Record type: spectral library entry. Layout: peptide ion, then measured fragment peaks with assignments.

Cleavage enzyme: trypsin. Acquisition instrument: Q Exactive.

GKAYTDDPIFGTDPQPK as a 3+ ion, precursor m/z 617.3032
120.081; 999 "b3-H2O(2+)",
129.102; 776 "y1-H2O",
136.076; 237 "immonium Y",
147.113; 102 "y1",
175.119; 93,
183.113; 162,
183.149; 234,
186.123; 165 "b2",
201.123; 309,
205.097; 105 "FG internal",
217.079; 96,
226.118; 445 "PQ internal",
226.155; 169 "y2-H2O",
229.118; 396,
231.114; 146,
244.166; 942 "y2",
245.077; 205,
245.113; 266,
249.123; 123,
319.172; 145,
373.150; 108,
421.172; 96 "FGTD internal",
432.256; 163,
469.277; 954 "y4",
563.299; 213,
636.295; 146 "b6",
646.281; 110,
692.339; 324,
733.314; 117 "b7-H2O",
742.372; 274 "y7",
751.324; 386 "b7",
803.352; 261,
807.366; 321,
878.407; 245,
889.443; 270 "y8",
916.437; 233,
987.508; 114,
1007.448; 236,
1015.510; 130,
1122.471; 183
Confidence: firm, 99%